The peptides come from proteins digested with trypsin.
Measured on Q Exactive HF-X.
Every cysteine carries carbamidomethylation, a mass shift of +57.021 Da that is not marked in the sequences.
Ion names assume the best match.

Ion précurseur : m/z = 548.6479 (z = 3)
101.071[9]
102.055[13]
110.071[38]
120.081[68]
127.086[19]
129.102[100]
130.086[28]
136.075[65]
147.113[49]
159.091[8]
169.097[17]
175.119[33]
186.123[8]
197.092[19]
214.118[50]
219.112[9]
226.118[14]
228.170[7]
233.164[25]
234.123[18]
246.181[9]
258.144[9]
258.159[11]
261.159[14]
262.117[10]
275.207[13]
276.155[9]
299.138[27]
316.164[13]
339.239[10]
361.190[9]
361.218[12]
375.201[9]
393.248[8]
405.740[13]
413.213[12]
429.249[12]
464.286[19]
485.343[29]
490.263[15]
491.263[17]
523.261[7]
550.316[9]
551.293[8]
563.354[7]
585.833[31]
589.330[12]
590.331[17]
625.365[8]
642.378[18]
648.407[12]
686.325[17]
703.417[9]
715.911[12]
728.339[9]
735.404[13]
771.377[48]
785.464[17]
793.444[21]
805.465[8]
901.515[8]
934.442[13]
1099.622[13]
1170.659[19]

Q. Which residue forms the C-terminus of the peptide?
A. Lysine, symbol K.

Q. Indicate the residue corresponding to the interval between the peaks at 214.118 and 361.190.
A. The difference is 147.072, which corresponds to phenylalanine (F), residue mass 147.068.

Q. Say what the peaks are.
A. 147.11 y1 +K; 275.21 y2 +K; 485.34 y4 +PL; 648.41 y5 +Y; 785.46 y6 +H; 1099.62 y9 +SNL; 550.32 y9²⁺; 1170.66 y10 +A; 585.83 y10²⁺; 642.38 y11²⁺ +L; 715.91 y12²⁺ +F; 214.12 b2 +VN; 361.19 b3 +F; 129.10 y1-H2O; 130.09 y1-NH3; 197.09 b2-NH3; 186.12 a2; 233.16 FL-CO internal; 234.12 NF-CO internal; 261.16 FL internal; 262.12 NF internal; 339.24 PLK internal; 375.20 NFL internal; 110.07 imm. H; 120.08 imm. F; 136.08 imm. Y

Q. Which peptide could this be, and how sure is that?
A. VNFLASNLHYPLKK, very strong

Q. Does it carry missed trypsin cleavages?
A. Missed cleavage count: 1; located after K13.